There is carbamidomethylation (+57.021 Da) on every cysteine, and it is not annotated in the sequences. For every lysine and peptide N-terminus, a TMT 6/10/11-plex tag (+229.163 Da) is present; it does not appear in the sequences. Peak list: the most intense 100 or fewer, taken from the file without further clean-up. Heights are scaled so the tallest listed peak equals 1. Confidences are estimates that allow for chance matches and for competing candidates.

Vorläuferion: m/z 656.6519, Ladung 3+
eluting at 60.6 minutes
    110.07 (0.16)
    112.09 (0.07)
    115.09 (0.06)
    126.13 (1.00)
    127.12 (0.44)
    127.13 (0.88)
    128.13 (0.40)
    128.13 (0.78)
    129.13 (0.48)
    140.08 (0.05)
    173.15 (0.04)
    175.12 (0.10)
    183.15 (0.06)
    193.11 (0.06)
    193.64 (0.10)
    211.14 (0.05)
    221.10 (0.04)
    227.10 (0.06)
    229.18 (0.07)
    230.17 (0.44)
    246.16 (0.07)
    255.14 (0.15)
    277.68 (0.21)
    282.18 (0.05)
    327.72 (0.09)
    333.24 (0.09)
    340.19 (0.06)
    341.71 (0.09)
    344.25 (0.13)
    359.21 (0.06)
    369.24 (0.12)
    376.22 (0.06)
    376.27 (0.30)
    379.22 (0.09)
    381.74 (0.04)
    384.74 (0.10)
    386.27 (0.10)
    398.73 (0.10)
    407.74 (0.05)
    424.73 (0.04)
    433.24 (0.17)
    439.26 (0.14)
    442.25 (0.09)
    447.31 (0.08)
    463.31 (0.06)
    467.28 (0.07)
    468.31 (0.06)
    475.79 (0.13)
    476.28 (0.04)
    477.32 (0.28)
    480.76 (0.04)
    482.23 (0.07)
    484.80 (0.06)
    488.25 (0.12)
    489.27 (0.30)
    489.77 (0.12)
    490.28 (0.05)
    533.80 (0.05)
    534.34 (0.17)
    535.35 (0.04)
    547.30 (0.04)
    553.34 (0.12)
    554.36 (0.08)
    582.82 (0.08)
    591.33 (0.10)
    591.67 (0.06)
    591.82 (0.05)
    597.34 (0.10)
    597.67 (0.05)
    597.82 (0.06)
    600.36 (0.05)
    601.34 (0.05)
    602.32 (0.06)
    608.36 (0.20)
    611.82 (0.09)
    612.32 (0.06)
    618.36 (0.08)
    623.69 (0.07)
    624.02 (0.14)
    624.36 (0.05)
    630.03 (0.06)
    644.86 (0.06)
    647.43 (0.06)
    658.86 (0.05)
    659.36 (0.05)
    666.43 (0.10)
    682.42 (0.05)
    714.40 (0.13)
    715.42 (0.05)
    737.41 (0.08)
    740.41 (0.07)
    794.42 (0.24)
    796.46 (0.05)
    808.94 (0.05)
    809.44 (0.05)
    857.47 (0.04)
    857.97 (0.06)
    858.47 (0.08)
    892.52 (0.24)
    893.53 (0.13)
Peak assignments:
376.27,y1 +K
477.32,y2 +T
608.36,y3 +M
737.41,y4 +E
794.42,y5 +G
386.27,b1 +R
193.64,b1 2+
591.33,y3-NH3
468.31,b2-NH3
554.36,b3-H3PO4
277.68,b3-H3PO4 2+
682.42,b4-H3PO4
341.71,b4-H3PO4 2+
796.46,b5-H3PO4
398.73,b5-H3PO4 2+
482.23,b6-H3PO4 2+
112.09,immonium R-NH3
230.17,whole tag
126.13,reporter
127.12,reporter
127.13,reporter
128.13,reporter
128.13,reporter
129.13,reporter
Best match: RVS[+79.9663]QNS[+79.9663]LGEMTK
Confidence: 99%
Calculated monoisotopic mass: 1966.9354 Da
Error: -0.8 ppm
Explained intensity: 52%
Backbone bonds with an ion: 6 of 11
Protein: Kinase D-interacting substrate of 220 kDa (KIDINS220, Q9ULH0)
Measured neutral mass: 1966.934 Da
Residues whose order the peaks leave open: V2-L7

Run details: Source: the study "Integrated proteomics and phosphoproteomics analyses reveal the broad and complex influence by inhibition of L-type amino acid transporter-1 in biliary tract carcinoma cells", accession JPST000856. Organism: Homo sapiens. Protease: trypsin. Mass spectrometer used: Q Exactive.